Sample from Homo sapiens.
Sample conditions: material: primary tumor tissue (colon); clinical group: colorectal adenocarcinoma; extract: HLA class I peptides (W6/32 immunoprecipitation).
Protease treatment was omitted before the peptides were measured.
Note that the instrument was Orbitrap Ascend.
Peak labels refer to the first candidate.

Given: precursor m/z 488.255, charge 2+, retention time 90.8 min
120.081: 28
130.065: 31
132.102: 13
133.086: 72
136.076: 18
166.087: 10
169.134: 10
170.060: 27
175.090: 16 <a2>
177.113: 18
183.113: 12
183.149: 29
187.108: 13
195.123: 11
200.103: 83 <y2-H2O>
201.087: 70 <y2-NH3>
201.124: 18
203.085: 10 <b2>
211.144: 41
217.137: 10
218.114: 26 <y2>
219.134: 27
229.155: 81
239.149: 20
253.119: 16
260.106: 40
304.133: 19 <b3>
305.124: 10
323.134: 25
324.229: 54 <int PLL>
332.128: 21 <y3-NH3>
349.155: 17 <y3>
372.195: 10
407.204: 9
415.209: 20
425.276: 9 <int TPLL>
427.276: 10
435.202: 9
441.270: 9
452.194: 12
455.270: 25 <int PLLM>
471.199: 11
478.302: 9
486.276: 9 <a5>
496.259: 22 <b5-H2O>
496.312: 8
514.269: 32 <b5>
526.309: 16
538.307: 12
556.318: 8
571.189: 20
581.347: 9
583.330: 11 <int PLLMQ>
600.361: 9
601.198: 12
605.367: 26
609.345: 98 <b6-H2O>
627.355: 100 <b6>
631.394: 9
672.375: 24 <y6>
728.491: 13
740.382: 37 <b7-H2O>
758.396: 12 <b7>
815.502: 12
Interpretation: MATPLLMQA (secure, 99%)
Modified residues: none
Elemental formula: C42H74N10O12S2
Calculated monoisotopic mass: 974.4929 Da
Bonds covered: 5 of 8
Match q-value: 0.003
Source protein: HLA class II histocompatibility antigen gamma chain (CD74, P04233)
Precursor neutral mass: 974.495 Da
Order taken from the database: M1-A2, P4-L5, Q8-A9